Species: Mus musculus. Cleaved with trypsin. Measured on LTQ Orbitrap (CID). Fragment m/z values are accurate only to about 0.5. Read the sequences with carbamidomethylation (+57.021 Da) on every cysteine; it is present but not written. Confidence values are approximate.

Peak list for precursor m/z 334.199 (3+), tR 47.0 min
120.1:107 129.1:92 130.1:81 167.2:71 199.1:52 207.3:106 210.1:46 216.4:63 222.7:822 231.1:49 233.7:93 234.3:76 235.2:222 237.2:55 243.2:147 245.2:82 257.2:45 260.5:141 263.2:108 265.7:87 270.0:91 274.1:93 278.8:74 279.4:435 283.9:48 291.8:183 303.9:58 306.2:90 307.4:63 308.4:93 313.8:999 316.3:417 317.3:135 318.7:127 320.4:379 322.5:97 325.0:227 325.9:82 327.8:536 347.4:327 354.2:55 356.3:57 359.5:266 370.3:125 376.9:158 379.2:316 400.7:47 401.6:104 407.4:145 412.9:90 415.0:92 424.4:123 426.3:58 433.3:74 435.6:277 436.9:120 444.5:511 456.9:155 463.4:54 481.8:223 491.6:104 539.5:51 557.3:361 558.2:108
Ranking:
1. KLEWPLSK: 0.60
Measured neutral mass: 999.575 Da
Fragment assignments: {"222.7": "y(4) 2+", "234.3": "y(2)", "279.4": "b(4) 2+", "327.8": "b(5) 2+", "347.4": "y(3)", "436.9": "y(7) 2+", "444.5": "y(4)", "557.3": "b(4)", "558.2": "b(4) isotope"}